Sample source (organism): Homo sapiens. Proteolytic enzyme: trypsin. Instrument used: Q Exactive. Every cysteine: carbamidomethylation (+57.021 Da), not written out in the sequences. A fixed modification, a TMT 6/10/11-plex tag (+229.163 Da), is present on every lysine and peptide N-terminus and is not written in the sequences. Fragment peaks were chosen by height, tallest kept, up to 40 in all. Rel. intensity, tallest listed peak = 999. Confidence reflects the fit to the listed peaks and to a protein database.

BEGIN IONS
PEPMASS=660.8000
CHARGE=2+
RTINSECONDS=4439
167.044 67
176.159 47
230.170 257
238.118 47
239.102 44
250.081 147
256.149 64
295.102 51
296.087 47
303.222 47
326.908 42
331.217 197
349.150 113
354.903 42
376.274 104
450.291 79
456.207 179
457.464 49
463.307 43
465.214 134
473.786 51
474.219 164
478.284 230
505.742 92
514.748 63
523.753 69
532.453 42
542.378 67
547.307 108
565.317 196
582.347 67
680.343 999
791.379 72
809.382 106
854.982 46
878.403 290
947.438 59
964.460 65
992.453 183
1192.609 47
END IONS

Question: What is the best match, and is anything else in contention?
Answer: TFSDES[Phospho]NVL (high)

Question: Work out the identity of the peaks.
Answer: 680.343: b4 | 878.403: b6-98 | 230.170: cleaved tag | 478.284: b2 | 331.217: b1 | 565.317: b3 | 992.453: b7-98 | 547.307: b3-18 | 809.382: b5 | 450.291: a2 | 791.379: b5-18 | 303.222: a1

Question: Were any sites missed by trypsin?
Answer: Zero.